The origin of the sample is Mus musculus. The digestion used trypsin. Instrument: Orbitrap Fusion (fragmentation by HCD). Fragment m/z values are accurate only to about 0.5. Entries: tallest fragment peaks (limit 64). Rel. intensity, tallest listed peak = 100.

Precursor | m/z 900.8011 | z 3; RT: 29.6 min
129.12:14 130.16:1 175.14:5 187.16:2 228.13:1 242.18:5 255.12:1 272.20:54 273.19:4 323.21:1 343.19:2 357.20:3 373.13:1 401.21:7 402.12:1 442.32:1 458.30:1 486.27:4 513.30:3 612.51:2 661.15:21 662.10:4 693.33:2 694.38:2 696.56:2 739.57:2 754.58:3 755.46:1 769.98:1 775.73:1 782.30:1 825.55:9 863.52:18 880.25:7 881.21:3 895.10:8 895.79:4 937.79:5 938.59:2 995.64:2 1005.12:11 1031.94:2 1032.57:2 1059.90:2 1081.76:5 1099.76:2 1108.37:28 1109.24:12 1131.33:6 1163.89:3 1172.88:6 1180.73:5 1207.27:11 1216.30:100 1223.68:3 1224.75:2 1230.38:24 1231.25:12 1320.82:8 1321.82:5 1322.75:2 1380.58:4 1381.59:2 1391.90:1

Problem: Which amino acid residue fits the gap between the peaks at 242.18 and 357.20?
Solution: Gap of 115.02 observed, consistent with residue mass 115.03 for aspartate (D).

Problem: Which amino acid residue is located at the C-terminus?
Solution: Arginine [R].

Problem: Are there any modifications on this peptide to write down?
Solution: No modification to report.

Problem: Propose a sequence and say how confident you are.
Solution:
- IKDEPEDDGYFAPPKEDIKPLKR (near certain, 99%)

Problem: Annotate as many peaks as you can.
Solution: {"y1": 175.14, "b2": 242.18, "b3": 357.20, "b4": 486.27, "y4": 513.30, "y10^2+": 612.51, "y11^2+": 661.15, "y12^2+": 696.56, "y6": 754.58, "y6 M+1": 755.46, "y22^3+": 863.52, "y15^2+": 880.25, "precursor-H2O^3+": 895.10, "y16^2+": 937.79, "y19^2+": 1108.37, "y20^2+": 1172.88, "y10": 1223.68, "y10 M+1": 1224.75, "y21^2+": 1230.38, "y11": 1320.82, "y11 M+1": 1321.82, "b12": 1380.58, "b12 M+1": 1381.59, "y12": 1391.90}

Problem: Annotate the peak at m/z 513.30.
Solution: m/z 513.30 is due to y4, that is, the last 4 residues (PLKR), charge 1+.

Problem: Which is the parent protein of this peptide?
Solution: DNA topoisomerase 1 (Top1, Q04750), residues 118 to 140.

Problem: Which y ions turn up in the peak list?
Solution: y1, y4, y6, y10, y11, y12, y15, y16, y19, y20, y21 and y22.

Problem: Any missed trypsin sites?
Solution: After K2, K15 and K22; 3 in total.